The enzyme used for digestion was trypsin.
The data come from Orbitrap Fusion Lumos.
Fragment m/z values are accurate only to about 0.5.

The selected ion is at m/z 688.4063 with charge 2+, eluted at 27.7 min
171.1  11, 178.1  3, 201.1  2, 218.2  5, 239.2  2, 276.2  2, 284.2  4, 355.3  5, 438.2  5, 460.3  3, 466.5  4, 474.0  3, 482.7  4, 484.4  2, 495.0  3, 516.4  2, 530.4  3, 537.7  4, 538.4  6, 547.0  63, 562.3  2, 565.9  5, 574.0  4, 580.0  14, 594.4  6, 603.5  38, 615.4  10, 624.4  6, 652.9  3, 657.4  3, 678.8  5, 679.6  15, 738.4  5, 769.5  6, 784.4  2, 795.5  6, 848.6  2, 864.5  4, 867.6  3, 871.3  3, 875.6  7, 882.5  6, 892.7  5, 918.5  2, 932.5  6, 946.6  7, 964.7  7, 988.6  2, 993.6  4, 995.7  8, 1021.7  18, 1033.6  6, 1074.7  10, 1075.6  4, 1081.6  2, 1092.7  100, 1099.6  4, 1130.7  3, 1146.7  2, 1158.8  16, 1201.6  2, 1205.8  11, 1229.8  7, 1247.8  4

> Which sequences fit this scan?
AVLPLIREEHAK
Estimated confidence: high

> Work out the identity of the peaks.
1092.7 is y9, 547.0 is y9(2+), 603.5 is y10(2+), 1021.7 is b9, 1158.8 is b10, 679.6 is precursor-H2O(2+), 580.0 is b10(2+), 1205.8 is y10, 171.1 is b2, 1074.7 is y9-H2O, 615.4 is b11(2+), 995.7 is y8, 1229.8 is b11, 875.6 is b8-NH3, 882.5 is y7, 769.5 is y6, 355.3 is y3, 218.2 is y2, 892.7 is b8, 284.2 is b3, 864.5 is y7-H2O, 201.1 is y2-NH3, 484.4 is y4

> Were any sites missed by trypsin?
1, namely after R7.